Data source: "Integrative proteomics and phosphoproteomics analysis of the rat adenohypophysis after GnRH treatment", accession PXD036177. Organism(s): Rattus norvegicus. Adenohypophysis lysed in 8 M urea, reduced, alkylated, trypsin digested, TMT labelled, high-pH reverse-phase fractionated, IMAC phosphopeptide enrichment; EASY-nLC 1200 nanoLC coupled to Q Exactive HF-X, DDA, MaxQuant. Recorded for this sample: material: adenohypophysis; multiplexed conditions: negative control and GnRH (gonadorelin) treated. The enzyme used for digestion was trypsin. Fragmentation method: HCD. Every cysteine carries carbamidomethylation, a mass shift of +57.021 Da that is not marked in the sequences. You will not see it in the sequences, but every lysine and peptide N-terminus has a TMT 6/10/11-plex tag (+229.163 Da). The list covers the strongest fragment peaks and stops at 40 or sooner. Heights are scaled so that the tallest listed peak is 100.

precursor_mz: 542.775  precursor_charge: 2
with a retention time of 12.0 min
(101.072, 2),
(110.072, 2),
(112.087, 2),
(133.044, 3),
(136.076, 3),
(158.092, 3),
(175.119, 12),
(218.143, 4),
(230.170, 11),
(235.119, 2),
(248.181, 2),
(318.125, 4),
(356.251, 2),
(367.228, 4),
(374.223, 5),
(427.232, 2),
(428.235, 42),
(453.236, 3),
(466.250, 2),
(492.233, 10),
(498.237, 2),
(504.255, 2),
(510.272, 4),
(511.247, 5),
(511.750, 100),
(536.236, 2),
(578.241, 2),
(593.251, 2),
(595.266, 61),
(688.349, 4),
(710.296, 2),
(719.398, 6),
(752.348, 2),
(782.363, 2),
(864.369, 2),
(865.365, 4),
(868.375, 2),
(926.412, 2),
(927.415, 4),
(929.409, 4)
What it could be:
  GMYSGGQR [high, 90%]
Cleavages seen: 3 of 7
From protein: Proline-rich coiled-coil 2B (Prrc2b, D3ZZ51)
Residues: 1123-1130
Order taken from the database: G1-Y3, S4-G6
Fragment annotation:
(101.072, 2) Imm-Q,
(110.072, 2) n/a,
(112.087, 2) Imm-R-NH3,
(133.044, 3) n/a,
(136.076, 3) Imm-Y,
(158.092, 3) y1-NH3,
(175.119, 12) y1,
(218.143, 4) n/a,
(230.170, 11) cleaved tag,
(235.119, 2) n/a,
(248.181, 2) n/a,
(318.125, 4) n/a,
(356.251, 2) n/a,
(367.228, 4) n/a,
(374.223, 5) n/a,
(427.232, 2) n/a,
(428.235, 42) n/a,
(453.236, 3) n/a,
(466.250, 2) n/a,
(492.233, 10) n/a,
(498.237, 2) n/a,
(504.255, 2) y5,
(510.272, 4) n/a,
(511.247, 5) n/a,
(511.750, 100) n/a,
(536.236, 2) n/a,
(578.241, 2) n/a,
(593.251, 2) n/a,
(595.266, 61) n/a,
(688.349, 4) n/a,
(710.296, 2) n/a,
(719.398, 6) n/a,
(752.348, 2) n/a,
(782.363, 2) b6,
(864.369, 2) n/a,
(865.365, 4) n/a,
(868.375, 2) n/a,
(926.412, 2) n/a,
(927.415, 4) n/a,
(929.409, 4) n/a